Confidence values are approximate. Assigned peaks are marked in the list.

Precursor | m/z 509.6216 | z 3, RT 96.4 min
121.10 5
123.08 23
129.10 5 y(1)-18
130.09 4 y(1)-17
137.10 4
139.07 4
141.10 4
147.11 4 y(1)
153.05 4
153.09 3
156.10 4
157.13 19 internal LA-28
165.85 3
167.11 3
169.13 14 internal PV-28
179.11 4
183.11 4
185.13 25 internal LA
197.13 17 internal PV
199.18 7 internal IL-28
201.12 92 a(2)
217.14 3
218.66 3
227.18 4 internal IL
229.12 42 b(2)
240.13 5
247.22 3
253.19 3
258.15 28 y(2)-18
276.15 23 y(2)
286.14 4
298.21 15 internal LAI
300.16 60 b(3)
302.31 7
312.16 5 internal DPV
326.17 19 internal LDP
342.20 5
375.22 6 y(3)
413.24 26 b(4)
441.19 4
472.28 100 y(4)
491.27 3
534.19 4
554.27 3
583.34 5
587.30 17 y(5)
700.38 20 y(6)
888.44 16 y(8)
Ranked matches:
1. DLAILLGMLDPVEK	99%
Modified residues: none; Molecular formula: C69H119N15O21S; Monoisotopic mass: 1525.8426 Da; Precursor mass error: +0.3 ppm; Bond coverage: 10 of 13; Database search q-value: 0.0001; Source protein: Peroxiredoxin-6 (Prdx6, O08709); Residues: 109-122; Protein's organism: Mus musculus; Precursor neutral mass: 1525.843 Da

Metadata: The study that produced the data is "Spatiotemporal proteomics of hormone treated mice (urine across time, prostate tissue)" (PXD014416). The biological material was derived from Mus musculus. Sample details: material: prostate; treatment: untreated; time: 8 weeks. Digested with trypsin. Acquired on Q Exactive with HCD.